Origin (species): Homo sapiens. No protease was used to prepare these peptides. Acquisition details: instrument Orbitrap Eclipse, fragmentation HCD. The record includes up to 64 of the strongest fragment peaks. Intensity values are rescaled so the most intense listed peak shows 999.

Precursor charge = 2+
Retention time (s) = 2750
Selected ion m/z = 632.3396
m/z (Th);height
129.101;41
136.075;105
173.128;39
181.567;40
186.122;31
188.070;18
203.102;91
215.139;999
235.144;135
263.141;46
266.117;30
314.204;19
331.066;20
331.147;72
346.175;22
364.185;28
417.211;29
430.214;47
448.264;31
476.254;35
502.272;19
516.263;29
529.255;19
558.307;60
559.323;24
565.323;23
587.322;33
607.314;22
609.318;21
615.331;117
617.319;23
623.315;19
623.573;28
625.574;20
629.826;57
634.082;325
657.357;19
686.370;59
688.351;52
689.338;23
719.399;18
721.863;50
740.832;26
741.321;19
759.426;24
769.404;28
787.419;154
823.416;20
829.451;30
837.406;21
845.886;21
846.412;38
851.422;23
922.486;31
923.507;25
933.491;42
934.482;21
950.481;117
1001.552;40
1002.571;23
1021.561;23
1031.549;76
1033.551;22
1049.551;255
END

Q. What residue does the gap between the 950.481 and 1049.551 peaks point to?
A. The distance between the peaks is 99.070, which fits the residue mass of valine (V), 99.068.

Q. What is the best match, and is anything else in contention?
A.
1) VYTAGKC(+57.02)GLVPV: 99%

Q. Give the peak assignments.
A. 136.075 = immonium Y; 215.139 = y2; 235.144 = a2; 263.141 = b2; 314.204 = y3; 331.147 = int. C(+57.02)GL; 346.175 = b3-H2O; 364.185 = b3; 417.211 = b4-H2O; 430.214 = int. C(+57.02)GLV; 516.263 = b10-H2O^2; 829.451 = y8; 837.406 = b8; 922.486 = a9; 950.481 = b9; 1001.552 = y10; 1021.561 = a10; 1031.549 = b10-H2O; 1049.551 = b10

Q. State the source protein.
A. Lactotransferrin (LTF, P02788), residues 418 to 429.

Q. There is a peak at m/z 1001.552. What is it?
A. m/z 1001.552 represents y10, namely the last 10 residues (TAGKCGLVPV), charge 1+.

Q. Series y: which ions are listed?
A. y2, y3, y8 and y10.